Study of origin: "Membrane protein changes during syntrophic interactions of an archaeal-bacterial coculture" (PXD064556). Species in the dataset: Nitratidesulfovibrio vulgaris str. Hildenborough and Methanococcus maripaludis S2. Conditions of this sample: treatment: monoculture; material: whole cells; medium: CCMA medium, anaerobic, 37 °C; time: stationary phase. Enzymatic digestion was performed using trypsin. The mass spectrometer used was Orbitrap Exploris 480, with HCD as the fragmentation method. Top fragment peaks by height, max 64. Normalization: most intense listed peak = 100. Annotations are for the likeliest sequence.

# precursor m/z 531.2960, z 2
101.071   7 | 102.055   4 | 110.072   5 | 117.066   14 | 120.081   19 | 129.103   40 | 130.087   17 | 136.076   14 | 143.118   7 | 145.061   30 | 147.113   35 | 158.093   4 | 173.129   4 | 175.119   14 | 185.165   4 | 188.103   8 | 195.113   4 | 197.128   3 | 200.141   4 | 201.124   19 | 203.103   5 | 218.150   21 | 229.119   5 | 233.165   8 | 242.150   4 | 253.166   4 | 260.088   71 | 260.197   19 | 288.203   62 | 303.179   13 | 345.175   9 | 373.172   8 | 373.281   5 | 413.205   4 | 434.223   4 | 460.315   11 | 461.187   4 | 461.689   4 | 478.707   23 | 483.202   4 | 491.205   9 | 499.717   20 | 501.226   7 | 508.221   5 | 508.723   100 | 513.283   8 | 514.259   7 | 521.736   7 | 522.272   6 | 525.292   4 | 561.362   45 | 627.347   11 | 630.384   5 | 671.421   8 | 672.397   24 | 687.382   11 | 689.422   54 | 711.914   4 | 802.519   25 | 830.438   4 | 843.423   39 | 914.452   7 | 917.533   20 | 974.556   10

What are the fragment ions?
147.113 = y1, 260.197 = y2, 373.281 = y3, 460.315 = y4, 561.362 = y5, 689.422 = y6, 917.533 = y8, 974.556 = y9, 145.061 = b2, 260.088 = b3, 373.172 = b4, 129.103 = y1-H2O, 130.087 = y1-NH3, 672.397 = y6-NH3, 117.066 = a2, 345.175 = a4, 173.129 = internal SI-CO, 201.124 = internal SI, 229.119 = internal DL, 242.150 = internal LQ, 101.071 = imm Q

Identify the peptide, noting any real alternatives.
- SGDLQTSILK, probability 99%

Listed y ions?
y1, y2, y3, y4, y5, y6, y8 and y9.

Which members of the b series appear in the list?
b2, b3 and b4.